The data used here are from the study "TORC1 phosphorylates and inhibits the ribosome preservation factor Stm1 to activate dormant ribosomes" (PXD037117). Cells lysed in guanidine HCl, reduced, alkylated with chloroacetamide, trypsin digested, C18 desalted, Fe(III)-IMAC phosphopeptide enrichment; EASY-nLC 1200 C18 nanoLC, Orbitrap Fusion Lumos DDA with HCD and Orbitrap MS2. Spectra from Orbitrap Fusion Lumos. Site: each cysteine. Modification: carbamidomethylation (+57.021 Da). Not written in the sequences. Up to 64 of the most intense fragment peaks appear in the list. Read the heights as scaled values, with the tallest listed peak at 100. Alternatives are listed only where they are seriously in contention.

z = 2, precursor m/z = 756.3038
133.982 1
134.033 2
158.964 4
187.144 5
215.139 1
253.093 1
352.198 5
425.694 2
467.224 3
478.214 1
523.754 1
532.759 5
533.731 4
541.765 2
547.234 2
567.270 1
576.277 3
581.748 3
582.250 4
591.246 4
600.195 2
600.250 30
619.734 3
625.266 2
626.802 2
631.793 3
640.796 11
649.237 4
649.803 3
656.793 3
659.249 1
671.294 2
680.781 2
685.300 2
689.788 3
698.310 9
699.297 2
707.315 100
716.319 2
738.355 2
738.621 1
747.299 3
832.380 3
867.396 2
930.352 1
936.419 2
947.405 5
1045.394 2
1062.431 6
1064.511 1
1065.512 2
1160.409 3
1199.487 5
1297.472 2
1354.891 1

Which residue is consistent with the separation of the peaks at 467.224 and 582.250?
The gap is 115.026, which matches aspartate (D), residue mass 115.027.

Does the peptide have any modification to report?
Yes. On the peptide: phosphorylation on S8.

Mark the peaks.
707.315 precursor-H3PO4^2+, 600.250 y10-H3PO4^2+, 640.796 b11-H3PO4^2+, 1062.431 y9-H3PO4, 947.405 y8-H3PO4, 187.144 a2, 1199.487 y10-H3PO4, 352.198 b3, 532.759 b9-H3PO4^2+, 649.237 y10^2+, 582.250 b5, 689.788 b11^2+, 1160.409 y9, 576.277 b10-H3PO4^2+, 581.748 b9^2+, 832.380 y7-H3PO4, 747.299 precursor-H2O^2+, 656.793 y11-H3PO4^2+, 467.224 b4, 867.396 b7, 425.694 b7-NH3^2+, 1045.394 y8, 625.266 b10^2+, 1297.472 y10, 547.234 y5-H3PO4, 680.781 b11-H2O^2+, 936.419 b8-H3PO4, 738.355 b6, 1065.512 b9-H3PO4 isotope, 253.093 internal HD, 215.139 b2, 478.214 y4, 1064.511 b9-H3PO4, 930.352 y7

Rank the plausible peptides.
TLHDDRES(ph)KSED (firm, 99%)